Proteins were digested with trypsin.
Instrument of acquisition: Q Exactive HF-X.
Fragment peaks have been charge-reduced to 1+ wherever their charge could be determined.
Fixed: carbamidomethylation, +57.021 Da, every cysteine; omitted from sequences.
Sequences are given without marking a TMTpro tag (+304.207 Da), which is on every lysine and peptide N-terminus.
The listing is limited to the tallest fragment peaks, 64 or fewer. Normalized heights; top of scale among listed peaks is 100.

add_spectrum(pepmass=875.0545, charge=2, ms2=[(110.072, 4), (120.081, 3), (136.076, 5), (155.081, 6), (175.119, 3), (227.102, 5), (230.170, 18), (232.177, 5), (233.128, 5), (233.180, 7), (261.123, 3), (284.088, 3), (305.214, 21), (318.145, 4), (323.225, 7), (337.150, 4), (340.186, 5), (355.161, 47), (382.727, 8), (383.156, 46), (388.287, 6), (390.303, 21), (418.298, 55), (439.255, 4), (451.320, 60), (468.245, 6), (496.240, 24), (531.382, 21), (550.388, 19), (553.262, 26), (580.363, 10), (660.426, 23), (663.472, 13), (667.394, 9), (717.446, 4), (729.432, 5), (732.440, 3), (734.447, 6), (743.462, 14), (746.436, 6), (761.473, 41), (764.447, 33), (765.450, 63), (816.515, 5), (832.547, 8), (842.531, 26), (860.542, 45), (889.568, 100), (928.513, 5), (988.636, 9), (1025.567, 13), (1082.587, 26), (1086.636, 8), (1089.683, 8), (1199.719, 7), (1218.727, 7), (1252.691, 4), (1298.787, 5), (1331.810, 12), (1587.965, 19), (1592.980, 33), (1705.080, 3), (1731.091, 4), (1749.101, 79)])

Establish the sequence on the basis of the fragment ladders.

Neutral mass 1748.094 Da (precursor m/z 875.0545, 2+).

The y series goes from the C-terminus, and its starting value is water plus a proton (19.018):
y1 451.320: +432.302 = K(+304.21)
y2 550.388: +99.068 = V
y3 663.472: +113.084 = L/I
y5 889.568: +226.096 = a gap, perhaps E + P
y6 988.636: +99.068 = V
y7 1089.683: +101.047 = T
y8 1218.727: +129.044 = E
y9 1331.810: +113.083 = L/I
Between the last y ion and the whole peptide (MH+): 417.29 = L/I with the terminal +304.21

b series from the N-terminal end, starting value H+ (1.007):
b1 418.298: +417.291 = L/I with the terminal +304.21
b2 531.382: +113.084 = L/I
b3 660.426: +129.044 = E
b4 761.473: +101.047 = T
b5 860.542: +99.069 = V
b7 1086.636: +226.094 = a gap, perhaps E + P
b8 1199.719: +113.083 = L/I
b9 1298.787: +99.068 = V
(MH+ - H2O) less the final b ion: 432.30 = K(+304.21)

Reading, N- to C-terminus: LLETV[226.094]LVK (unresolved stretches are given as masses). Each L may be isoleucine.

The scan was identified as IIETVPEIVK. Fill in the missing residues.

Gap 226.094 -> PE (226.095)
Peptide mass: 1748.094 Da (calculated).

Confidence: very strong
Fragment matches:
227.102	internal-PE
305.214	whole tag
340.186	internal-PEI
390.303	a1+
418.298	b1+
439.255	internal-VPEI
451.320	y1+
531.382	b2+
550.388	y2+
660.426	b3+
663.472	y3+
743.462	b4-H2O+
761.473	b4+
832.547	a5+
842.531	b5-H2O+
860.542	b5+
889.568	y5+
988.636	y6+
1086.636	b7+
1089.683	y7+
1199.719	b8+
1218.727	y8+
1298.787	b9+
1331.810	y9+
1749.101	p+